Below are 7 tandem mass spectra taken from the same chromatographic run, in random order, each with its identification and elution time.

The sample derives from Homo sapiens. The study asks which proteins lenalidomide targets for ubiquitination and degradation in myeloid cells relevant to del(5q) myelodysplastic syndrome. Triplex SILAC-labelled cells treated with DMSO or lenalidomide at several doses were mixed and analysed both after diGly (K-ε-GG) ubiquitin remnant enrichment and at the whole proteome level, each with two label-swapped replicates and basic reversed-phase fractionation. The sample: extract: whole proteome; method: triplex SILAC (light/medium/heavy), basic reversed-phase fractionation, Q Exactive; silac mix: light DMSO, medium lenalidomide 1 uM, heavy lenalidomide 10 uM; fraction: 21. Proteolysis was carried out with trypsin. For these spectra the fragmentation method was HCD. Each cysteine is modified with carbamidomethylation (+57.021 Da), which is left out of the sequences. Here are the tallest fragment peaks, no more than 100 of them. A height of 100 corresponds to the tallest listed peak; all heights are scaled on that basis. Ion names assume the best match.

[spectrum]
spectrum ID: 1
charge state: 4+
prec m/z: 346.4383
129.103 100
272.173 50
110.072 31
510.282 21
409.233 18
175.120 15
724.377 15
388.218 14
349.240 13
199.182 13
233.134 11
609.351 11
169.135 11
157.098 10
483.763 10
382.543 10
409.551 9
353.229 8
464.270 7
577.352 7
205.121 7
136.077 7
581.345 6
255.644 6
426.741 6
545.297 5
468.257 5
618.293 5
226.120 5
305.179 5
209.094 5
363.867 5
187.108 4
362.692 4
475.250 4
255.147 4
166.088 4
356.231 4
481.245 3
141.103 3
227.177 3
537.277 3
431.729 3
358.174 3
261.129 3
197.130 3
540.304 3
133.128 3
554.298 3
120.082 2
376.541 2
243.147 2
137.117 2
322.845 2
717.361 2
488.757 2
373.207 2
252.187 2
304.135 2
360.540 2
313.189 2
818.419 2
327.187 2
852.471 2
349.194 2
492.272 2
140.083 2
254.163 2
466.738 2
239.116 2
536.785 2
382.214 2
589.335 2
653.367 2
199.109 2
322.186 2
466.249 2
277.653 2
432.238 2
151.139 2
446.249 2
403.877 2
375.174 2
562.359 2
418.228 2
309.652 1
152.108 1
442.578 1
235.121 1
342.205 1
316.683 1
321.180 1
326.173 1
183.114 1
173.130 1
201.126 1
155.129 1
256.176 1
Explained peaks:
110.072 H immonium
129.103 a2+
157.098 b2+
173.130 VT-CO internal
175.120 y1+
183.114 VT-H2O internal
201.126 VT internal
205.121 y3++
233.134 M(ox)I-CO internal
235.121 HP internal
239.116 TH internal
243.147 NK internal
254.163 y2-H2O+
255.147 y2-NH3+
255.644 y4++
261.129 M(ox)I internal
272.173 y2+
304.135 b3+
305.179 y5++
321.180 b6-H2O++
322.845 y8+++
356.231 INK internal
358.174 NKD internal
360.540 y9+++
362.692 y6++
375.174 M(ox)IN internal
409.233 y3+
409.551 y10+++
418.228 y7-NH3++
426.741 y7++
442.578 y11+++
475.250 y8-NH3++
483.763 y8++
492.272 y4-H2O+
510.282 y4+
540.304 y9++
609.351 y5+
724.377 y6+
852.471 y7+
Peptide candidates:
1. GVM(ox)INKDVTHPR, probability 99%
Elution time: 20.7 minutes

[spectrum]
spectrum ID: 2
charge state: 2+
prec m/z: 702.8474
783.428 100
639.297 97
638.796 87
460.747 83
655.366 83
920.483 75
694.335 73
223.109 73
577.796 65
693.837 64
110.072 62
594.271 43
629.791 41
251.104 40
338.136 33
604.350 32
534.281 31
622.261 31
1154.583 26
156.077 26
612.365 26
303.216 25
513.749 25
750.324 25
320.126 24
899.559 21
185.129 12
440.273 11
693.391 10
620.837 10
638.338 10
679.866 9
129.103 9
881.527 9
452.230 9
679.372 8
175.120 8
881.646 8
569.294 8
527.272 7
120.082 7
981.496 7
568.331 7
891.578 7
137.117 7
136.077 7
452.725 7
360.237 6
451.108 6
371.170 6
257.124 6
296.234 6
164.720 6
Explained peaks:
110.072 H immonium
120.082 F immonium
129.103 y1-H2O+
136.077 Y immonium
223.109 a2+
251.104 b2+
303.216 y2+
320.126 b3-H2O+
338.136 b3+
440.273 y3+
452.230 y7-NH3++
460.747 y7++
534.281 y8++
568.331 y4+
577.796 y9++
594.271 a5+
622.261 b5+
629.791 b10++
638.338 y5-NH3+
655.366 y5+
693.837 precursor-H2O++
694.335 precursor-NH3++
750.324 b6+
783.428 y6+
920.483 y7+
1154.583 y9+
Peptide candidates:
1. SYSFHQSQHRK, probability 99%
Elution time: 13.4 minutes

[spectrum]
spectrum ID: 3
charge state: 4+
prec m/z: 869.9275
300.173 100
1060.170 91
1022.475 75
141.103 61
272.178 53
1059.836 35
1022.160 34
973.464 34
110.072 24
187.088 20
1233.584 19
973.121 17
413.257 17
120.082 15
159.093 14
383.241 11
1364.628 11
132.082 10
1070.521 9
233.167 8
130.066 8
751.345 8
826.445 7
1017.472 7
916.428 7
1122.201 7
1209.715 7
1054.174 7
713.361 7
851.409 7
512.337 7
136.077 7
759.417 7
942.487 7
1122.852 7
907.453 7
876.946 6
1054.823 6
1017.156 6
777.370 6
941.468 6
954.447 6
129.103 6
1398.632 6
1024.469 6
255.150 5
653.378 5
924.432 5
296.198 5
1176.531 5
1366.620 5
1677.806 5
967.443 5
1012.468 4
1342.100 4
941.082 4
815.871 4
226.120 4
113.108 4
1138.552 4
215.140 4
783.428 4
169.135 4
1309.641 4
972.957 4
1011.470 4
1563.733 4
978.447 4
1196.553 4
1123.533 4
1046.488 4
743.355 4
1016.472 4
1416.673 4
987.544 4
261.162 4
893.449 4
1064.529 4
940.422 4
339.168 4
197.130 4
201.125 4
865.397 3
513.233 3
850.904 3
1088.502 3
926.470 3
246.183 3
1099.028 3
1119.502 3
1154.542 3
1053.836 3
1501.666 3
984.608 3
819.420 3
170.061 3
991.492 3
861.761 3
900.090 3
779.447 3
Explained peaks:
110.072 H immonium
120.082 F immonium
129.103 y1-H2O+
136.077 Y immonium
159.093 W immonium
197.130 LT-H2O internal
201.125 TV internal
215.140 LT internal
226.120 QP internal
233.167 LF-CO internal
246.183 y2+
261.162 LF internal
272.178 a2+
300.173 b2+
383.241 y3+
413.257 b3+
713.361 y6+
751.345 y12++
815.871 y13++
826.445 y7+
865.397 y14++
924.432 y8-NH3+
941.468 y8+
973.121 y24+++
973.464 y24+++ M+1
1012.468 y17-NH3++
1022.160 y25+++
1024.469 b8+
1059.836 y26+++
1060.170 y26+++ M+1
1070.521 y9+
1154.542 y19-NH3++
1233.584 y10+
1364.628 y11+
1501.666 y12+
Peptide candidates:
1. LWLFGYDEQRQPLTVEHMYEDISQDHVK, probability 99%
Elution time: 83.2 minutes

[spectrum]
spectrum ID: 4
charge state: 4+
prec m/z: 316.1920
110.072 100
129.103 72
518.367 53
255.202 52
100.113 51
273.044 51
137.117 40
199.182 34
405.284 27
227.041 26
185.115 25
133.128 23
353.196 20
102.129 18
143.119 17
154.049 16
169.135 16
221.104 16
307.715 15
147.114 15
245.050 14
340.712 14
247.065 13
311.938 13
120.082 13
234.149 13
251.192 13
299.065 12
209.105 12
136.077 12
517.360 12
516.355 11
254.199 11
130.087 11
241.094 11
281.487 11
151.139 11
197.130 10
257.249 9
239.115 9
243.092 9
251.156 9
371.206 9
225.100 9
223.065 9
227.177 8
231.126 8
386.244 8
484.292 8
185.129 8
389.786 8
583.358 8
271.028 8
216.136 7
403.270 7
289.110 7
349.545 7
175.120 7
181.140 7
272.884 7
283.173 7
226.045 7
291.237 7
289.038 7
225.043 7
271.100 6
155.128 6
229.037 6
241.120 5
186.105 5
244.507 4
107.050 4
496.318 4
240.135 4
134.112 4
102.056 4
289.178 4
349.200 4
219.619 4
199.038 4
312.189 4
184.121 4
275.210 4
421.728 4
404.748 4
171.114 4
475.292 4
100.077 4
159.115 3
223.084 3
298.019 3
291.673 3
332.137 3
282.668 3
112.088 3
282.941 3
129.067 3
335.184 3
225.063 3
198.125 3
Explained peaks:
110.072 H immonium
129.103 y1-H2O+
130.087 y1-NH3+
147.114 y1+
186.105 y3++
198.125 b2-H2O+
216.136 b2+
234.149 y2+
282.668 b5-H2O++
283.173 y5-H2O++
291.673 b5++
311.938 precursor-NH3++++
312.189 precursor-NH3++++ M+1
335.184 b3-H2O+
340.712 y6++
349.545 y9+++
353.196 b3+
371.206 y3+
484.292 y4+
583.358 y5+
Peptide candidates:
1. SKHTKPVIHSK, probability 99%
Elution time: 1.4 minutes

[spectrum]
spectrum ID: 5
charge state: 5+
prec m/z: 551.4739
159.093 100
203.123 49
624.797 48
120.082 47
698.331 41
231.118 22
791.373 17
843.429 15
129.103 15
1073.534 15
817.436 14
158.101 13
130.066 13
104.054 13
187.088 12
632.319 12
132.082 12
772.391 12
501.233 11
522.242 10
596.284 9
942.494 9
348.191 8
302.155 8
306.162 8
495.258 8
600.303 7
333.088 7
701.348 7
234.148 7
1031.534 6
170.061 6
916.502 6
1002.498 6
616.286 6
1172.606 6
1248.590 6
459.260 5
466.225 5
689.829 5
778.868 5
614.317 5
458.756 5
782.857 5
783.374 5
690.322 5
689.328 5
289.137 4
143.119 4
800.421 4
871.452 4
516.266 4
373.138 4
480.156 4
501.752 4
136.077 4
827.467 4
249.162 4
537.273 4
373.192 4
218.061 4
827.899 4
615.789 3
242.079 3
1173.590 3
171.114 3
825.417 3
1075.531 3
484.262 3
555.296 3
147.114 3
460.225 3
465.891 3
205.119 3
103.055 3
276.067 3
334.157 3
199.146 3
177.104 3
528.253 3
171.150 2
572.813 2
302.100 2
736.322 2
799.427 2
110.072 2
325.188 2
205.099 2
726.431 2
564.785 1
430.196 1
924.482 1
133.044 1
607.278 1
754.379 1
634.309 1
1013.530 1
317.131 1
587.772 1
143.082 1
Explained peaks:
104.054 M immonium
110.072 H immonium
120.082 F immonium
129.103 y1-H2O+
133.044 C(cam) immonium
143.082 AA internal
143.119 VA-CO internal
147.114 y1+
159.093 W immonium
171.114 VA internal
177.104 FG-CO internal
203.123 a2+
205.099 FG internal
218.061 GC internal
231.118 b2+
234.148 y2+
276.067 CD internal
302.100 DGE internal
302.155 b3+
306.162 WF-CO internal
333.088 GCD internal
334.157 WF internal
348.191 y3+
373.138 DGEA internal
373.192 b4+
430.196 KDGE internal
458.756 y8++
459.260 y8++ M+1
460.225 b5+
465.891 y12+++
480.156 FGCD internal
495.258 y4+
501.752 b10++
516.266 y9++
537.273 b11++
555.296 b6-H2O+
587.772 y10-NH3++
596.284 y10++
615.789 y11-H2O++
616.286 y11-NH3++
624.797 y11++
632.319 y5+
689.328 y12-H2O++
689.829 y12-H2O++ M+1
698.331 y12++
782.857 y13-NH3++
791.373 y13++
799.427 y7-H2O+
817.436 y7+
916.502 y8+
1002.498 b10+
1013.530 y9-H2O+
1031.534 y9+
1073.534 b11+
1172.606 b12+
1248.590 y11+
Peptide candidates:
1. MVAASIKDGEAVWFGCDVGKHFNSK, probability 99%
Elution time: 61.8 minutes

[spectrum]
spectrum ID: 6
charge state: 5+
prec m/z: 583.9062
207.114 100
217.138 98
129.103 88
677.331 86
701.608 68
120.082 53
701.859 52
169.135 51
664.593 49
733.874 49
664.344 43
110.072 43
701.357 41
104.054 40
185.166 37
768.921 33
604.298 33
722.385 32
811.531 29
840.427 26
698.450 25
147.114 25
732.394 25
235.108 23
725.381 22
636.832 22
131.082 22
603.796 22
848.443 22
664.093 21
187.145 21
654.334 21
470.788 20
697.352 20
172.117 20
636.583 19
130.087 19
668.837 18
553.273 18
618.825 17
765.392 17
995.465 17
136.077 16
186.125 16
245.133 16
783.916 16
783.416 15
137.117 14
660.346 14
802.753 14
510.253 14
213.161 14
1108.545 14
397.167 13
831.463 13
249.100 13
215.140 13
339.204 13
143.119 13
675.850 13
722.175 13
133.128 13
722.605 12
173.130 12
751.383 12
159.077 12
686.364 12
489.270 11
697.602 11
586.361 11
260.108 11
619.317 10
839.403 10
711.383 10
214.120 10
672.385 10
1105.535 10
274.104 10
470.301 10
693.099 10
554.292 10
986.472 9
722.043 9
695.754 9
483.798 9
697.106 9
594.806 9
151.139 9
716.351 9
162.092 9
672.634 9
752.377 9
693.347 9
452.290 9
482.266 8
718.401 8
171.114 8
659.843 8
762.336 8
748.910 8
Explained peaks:
104.054 M immonium
110.072 H immonium
120.082 F immonium
129.103 y1-H2O+
130.087 y1-NH3+
147.114 y1+
217.138 a2+
245.133 b2+
397.167 MQH internal
489.270 y4+
510.253 b4+
553.273 y9++
603.796 y10++
604.298 y5+
618.825 b11++
675.850 b12++
677.331 y11++
722.043 y19+++
725.381 b13++
732.394 y6+
733.874 y12++
752.377 b6+
802.753 y21+++
831.463 y7+
840.427 y14++
848.443 y22+++
995.465 b9+
1105.535 y9+
1108.545 b10+
Peptide candidates:
1. IMQHLEGEGLKNVIFTNCVKDENVK, probability 99%
Elution time: 56.0 minutes

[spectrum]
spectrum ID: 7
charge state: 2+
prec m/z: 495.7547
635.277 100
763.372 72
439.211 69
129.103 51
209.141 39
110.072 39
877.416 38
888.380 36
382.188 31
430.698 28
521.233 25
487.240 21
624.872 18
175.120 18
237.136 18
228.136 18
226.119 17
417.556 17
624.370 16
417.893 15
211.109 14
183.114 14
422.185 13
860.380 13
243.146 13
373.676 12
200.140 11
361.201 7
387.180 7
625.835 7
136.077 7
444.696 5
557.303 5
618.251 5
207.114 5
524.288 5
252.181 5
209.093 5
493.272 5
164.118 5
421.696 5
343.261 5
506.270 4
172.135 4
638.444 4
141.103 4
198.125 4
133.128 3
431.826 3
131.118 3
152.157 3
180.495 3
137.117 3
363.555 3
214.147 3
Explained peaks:
175.120 y1+
200.140 a2+
211.109 b2-NH3+
228.136 b2+
243.146 NK internal
361.201 y2+
373.676 y5-NH3++
382.188 y5++
430.698 y6-NH3++
439.211 y6++
487.240 precursor-NH3++
521.233 y3+
618.251 y4-NH3+
635.277 y4+
763.372 y5+
877.416 y6+
Peptide candidates:
1. INKNCWR, probability 99%
Elution time: 16.3 minutes